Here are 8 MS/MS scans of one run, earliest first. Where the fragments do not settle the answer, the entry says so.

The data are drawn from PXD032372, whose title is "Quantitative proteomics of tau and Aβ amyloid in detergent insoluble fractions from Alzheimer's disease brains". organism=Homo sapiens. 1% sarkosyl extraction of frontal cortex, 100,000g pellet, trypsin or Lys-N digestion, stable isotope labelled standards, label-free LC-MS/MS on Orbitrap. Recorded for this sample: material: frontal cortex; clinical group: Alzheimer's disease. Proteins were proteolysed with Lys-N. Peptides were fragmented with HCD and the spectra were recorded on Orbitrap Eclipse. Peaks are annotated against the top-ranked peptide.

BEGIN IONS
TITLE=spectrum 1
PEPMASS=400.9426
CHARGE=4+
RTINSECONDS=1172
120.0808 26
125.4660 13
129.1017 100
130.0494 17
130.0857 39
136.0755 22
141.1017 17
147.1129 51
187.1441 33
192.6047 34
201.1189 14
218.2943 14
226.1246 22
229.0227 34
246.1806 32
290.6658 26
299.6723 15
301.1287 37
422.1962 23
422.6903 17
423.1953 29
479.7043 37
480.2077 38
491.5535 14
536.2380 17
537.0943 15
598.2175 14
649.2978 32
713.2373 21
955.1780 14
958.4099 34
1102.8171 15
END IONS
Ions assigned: y1-H2O = 129.1017, y1 = 147.1129, y1-NH3 = 130.0857, y8^2 isotope = 480.2077, y8^2 = 479.7043, y8 = 958.4099, y5 = 649.2978, y2 = 246.1806, int IN[+0.9840]GH = 423.1953, y7^2 = 422.1962, Y immonium = 136.0755, y9^2 = 536.2380, y12^3 = 491.5535
Candidate: KYHTIN[+0.9840]GHNC[+57.0215]EVK
Reliability: 95%
Alternative assignments: n/a
PTMs: deamidation on N6 and carbamidomethylation on C10
Error: -3.2 ppm
Species: Homo sapiens

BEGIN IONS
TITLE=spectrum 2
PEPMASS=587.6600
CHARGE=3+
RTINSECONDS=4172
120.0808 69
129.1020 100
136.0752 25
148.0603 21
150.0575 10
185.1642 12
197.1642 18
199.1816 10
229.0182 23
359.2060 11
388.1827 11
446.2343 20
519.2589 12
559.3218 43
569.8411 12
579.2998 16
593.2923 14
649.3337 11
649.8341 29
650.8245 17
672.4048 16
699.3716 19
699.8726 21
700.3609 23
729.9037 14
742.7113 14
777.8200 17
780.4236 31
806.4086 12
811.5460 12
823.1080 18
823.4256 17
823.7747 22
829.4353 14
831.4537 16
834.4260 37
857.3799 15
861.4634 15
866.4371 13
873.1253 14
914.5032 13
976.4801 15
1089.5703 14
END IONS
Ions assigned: F immonium = 120.0808, y5 = 559.3218, b7 = 700.3609, y4 = 446.2343, y6 = 672.4048, b9 = 976.4801, b10 = 1089.5703, b8-H2O = 829.4353, y3 = 359.2060
Candidate: KRASGQ[+0.9840]AFELILSPRS
Reliability: 65%
Alternative assignments: KR[+0.9840]ASGQAFELILSPRS 15%

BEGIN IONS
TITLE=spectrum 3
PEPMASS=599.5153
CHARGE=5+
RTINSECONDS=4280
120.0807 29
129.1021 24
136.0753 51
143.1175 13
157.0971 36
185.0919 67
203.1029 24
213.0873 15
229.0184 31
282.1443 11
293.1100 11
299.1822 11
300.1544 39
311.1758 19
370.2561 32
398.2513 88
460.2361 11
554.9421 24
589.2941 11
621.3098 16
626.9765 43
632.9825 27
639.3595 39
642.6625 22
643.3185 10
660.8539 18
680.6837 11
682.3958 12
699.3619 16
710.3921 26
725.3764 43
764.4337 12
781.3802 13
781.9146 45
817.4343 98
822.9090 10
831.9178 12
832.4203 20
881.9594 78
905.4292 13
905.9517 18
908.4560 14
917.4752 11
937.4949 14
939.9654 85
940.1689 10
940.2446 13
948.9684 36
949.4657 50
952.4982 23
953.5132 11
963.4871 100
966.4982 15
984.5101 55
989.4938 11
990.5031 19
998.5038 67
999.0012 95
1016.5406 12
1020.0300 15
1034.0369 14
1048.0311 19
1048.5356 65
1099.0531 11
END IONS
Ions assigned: y16^2 = 963.4871, y14^2 = 817.4343, b4 = 398.2513, y15^2 = 881.9594, int PS = 185.0919, y18^2 = 1048.5356, Y immonium = 136.0753, y13^2 = 781.9146, y12^2 = 725.3764, b7 = 639.3595, int PS-CO = 157.0971, a4 = 370.2561, b8 = 710.3921, y16^3 = 642.6625, b7-H2O^2 = 311.1758, y11^2 = 660.8539, y18^3 = 699.3619, y17^2 = 1020.0300, b11-H2O = 937.4949, a8 = 682.3958, y6 = 764.4337, b3 = 299.1822, y19^2 = 1099.0531, y8-NH3^2 = 460.2361, int YE = 293.1100
Candidate: RAAVPSGASTGIYEALELRDGDKQRYLG
Reliability: 99%
Alternative assignments: n/a
PTMs: none
Error: +1.2 ppm
Species: Homo sapiens

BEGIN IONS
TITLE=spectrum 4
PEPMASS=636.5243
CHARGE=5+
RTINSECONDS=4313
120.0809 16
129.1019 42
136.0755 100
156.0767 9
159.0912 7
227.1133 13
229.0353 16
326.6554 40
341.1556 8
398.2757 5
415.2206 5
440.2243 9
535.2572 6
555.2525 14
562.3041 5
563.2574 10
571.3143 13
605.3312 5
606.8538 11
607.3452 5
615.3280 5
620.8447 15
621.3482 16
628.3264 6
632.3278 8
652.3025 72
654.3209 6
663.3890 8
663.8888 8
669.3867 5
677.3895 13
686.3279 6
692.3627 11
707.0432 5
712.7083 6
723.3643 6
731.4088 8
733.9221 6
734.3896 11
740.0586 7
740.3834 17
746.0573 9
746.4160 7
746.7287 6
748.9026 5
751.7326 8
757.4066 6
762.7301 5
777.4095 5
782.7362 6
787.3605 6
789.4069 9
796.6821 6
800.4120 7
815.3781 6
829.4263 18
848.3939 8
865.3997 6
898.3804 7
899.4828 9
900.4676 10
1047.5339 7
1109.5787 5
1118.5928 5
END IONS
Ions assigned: Y immonium = 136.0755, y6 = 652.3025, y6^2 = 326.6554, b12^2 isotope = 621.3482, b12^2 = 620.8447, y5 = 555.2525, b11^2 = 571.3143, b13^2 = 677.3895, y2 = 227.1133, int PDVNH = 563.2574, b9 = 899.4828, y4 = 440.2243, b21^3 = 746.0573, y3 = 341.1556, W immonium = 159.0912, b8 = 800.4120, b11-H2O^2 = 562.3041, b21-H2O^2 = 1109.5787, b21^2 = 1118.5928, b4 = 398.2757
Candidate: KLGVTAN[+0.9840]DVKNVIIWGNHSSTQYPDVNHA
Reliability: 95%
Alternative assignments: n/a
PTMs: deamidation on N7
Error: +0.2 ppm
Species: Homo sapiens

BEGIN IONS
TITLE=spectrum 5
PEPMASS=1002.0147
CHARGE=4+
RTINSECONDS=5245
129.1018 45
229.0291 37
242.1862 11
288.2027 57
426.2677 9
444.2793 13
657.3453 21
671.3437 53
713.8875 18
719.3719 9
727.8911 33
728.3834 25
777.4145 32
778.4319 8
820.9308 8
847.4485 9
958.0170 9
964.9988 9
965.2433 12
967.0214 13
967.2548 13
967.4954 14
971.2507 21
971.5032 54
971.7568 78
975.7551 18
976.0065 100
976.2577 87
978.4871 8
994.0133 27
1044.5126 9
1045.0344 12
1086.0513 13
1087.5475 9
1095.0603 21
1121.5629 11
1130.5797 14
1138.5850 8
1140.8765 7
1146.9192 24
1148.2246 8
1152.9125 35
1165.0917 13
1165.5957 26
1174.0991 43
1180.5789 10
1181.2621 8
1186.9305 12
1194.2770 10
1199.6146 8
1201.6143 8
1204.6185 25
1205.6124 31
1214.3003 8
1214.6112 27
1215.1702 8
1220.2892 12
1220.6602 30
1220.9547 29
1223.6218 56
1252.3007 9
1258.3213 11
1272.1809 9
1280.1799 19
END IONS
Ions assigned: y2 = 288.2027, b12^2 = 671.3437, y21-H2O^2 = 1174.0991, b13^2 = 727.8911, b14^2 = 777.4145, b11 isotope = 1205.6124, b11 = 1204.6185, b4 = 444.2793, b2 = 242.1862, b16-H2O^2 = 847.4485, b13-NH3^2 = 719.3719, b4-H2O = 426.2677, b20^2 = 1044.5126, y20-H2O^2 = 1138.5850, b15^2 = 820.9308
Candidate: KLTTPTYGDLNHLVSATMSGVTTC[+57.0215]LRFPGQLNAD[+57.0215]LR
Reliability: 20%
Alternative assignments: KLTTPTYGDLNHLVSATM[+57.0215]SGVTTC[+57.0215]LRFPGQLNADLR 15%

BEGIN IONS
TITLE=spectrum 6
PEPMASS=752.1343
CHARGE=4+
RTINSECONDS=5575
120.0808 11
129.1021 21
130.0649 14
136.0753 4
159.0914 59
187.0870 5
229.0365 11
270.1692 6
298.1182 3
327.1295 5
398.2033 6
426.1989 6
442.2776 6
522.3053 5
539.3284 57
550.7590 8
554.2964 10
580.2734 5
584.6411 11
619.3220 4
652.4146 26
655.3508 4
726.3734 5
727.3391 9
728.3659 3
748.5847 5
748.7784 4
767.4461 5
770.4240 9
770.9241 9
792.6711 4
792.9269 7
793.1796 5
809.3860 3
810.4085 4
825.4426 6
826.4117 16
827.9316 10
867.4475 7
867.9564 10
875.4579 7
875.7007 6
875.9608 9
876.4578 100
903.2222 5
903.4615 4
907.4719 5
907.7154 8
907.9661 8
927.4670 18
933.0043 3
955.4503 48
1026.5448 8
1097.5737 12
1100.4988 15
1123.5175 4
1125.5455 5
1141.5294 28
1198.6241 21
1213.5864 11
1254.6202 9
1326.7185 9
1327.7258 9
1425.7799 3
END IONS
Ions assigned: y16^2 = 876.4578, W immonium = 159.0914, y5 = 539.3284, b8 = 955.4503, b9 = 1141.5294, y6 = 652.4146, y11 = 1198.6241, y8 = 927.4670, b7 = 826.4117, y10 = 1097.5737, y16^3 = 584.6411, F immonium = 120.0808, y15^2 = 827.9316, y16-NH3^2 = 867.9564, int PN[+0.9840]NVK = 554.2964, b6 = 727.3391, y14^2 isotope = 770.9241, y14^2 = 770.4240, y12 isotope = 1327.7258, y12 = 1326.7185, b10 = 1254.6202, y9 = 1026.5448, y16-H2O^2 = 867.4475, y5^2 = 270.1692, int PN[+0.9840]NV = 426.1989, y4 = 442.2776, int PN[+0.9840]N = 327.1295, b5 = 580.2734, y5-NH3 = 522.3053, y7 = 767.4461, Y immonium = 136.0753, y12-NH3^2 = 655.3508, b9-H2O = 1123.5175, y17^2 = 933.0043, b7-NH3 = 809.3860, y13 = 1425.7799
Candidate: KNSSYFVEWIPN[+0.9840]NVKTAVC[+57.0215]DIPPRGL
Reliability: 70%
Alternative assignments: KNSSYFVEWIPNN[+0.9840]VKTAVC[+57.0215]DIPPRGL 25%

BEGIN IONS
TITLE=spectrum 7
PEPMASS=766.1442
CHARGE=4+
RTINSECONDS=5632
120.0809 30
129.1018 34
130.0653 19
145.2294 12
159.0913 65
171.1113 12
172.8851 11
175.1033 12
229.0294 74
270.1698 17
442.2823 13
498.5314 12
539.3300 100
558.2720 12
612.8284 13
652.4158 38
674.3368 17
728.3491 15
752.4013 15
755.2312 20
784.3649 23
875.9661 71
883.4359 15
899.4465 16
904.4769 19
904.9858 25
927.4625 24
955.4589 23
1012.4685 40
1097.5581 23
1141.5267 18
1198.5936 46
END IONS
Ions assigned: y5 = 539.3300, y16^2 = 875.9661, W immonium = 159.0913, b8 = 1012.4685, y6 = 652.4158, F immonium = 120.0809, y8 = 927.4625, b6 = 784.3649, y10 = 1097.5581, y5^2 = 270.1698, b7 = 883.4359, y4 = 442.2823, y2-H2O = 171.1113
Candidate: [+57.0215]-KNSSYFVEWIPNNVKTAVC[+57.0215]DIPPRGL
Reliability: 30%
Alternative assignments: n/a

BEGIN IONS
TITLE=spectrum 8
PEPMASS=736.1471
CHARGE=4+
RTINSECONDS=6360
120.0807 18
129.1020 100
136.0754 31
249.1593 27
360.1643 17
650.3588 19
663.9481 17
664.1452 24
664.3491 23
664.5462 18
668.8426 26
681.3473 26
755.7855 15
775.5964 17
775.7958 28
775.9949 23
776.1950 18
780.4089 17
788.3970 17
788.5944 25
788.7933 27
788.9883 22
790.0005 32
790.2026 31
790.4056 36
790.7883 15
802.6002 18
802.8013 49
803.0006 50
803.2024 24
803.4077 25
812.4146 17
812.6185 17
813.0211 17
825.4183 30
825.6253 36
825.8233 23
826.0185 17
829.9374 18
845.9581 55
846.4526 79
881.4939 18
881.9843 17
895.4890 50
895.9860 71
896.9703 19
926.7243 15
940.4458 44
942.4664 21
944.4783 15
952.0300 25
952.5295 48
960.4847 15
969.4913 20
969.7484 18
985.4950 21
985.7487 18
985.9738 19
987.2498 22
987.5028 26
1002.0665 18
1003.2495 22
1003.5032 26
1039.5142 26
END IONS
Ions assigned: b14^2 isotope = 846.4526, b15^2 isotope = 895.9860, b14^2 = 845.9581, b15^2 = 895.4890, b16^2 isotope = 952.5295, y8 = 940.4458, y9 = 1039.5142, y6 = 681.3473, b16^2 = 952.0300, b5 = 650.3588, F immonium = 120.0807, y7 = 780.4089, y3 = 360.1643
Candidate: KLH[+57.0215]VDPENFRLLGNVLVC[+57.0215]VLAHHFG
Reliability: 25%
Alternative assignments: KLHVD[+57.0215]PENFRLLGNVLVC[+57.0215]VLAHHFG 10%